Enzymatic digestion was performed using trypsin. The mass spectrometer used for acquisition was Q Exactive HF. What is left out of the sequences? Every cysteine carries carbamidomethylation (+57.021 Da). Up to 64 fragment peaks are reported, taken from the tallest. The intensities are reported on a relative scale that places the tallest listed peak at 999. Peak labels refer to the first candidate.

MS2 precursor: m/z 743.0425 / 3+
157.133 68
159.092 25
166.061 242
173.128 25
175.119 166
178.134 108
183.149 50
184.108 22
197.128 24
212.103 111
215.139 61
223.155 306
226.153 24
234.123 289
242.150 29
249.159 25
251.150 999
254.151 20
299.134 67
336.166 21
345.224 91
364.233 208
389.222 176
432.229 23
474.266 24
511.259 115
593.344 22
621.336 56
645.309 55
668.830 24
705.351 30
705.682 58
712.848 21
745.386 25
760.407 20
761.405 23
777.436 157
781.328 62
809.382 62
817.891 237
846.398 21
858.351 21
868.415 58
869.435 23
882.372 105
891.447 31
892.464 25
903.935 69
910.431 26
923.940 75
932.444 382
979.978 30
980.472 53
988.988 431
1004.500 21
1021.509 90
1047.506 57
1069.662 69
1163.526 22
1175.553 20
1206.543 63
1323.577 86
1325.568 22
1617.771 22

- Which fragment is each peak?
  175.119 = y1 +R | 345.224 = y3 +LG | 474.266 = y4 +E | 777.436 = y6 +FR | 389.222 = y6^2 | 892.464 = y7 +D | 1021.509 = y8 +E | 511.259 = y8^2 | 668.830 = y11^2 +LSD | 817.891 = y14^2 +PNS | 868.415 = y15^2 +T | 903.935 = y16^2 +A | 932.444 = y17^2 +G | 988.988 = y18^2 +L | 705.351 = y19^3 +H | 251.150 = b2 +LH | 364.233 = b3 +L | 593.344 = b6 +GAT | 760.407 = y6-NH3 | 1206.543 = y10-NH3 | 809.382 = y14-NH3^2 | 923.940 = y17-NH3^2 | 979.978 = y18-H2O^2 | 980.472 = y18-NH3^2 | 223.155 = a2 | 184.108 = internal-PN-CO | 212.103 = internal-PN | 242.150 = internal-LGA | 299.134 = internal-PNS | 705.682 = y19^3 M+1

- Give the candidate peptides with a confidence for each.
  LHLGATPNSLSDEDFRELGR
Posterior probability: 99%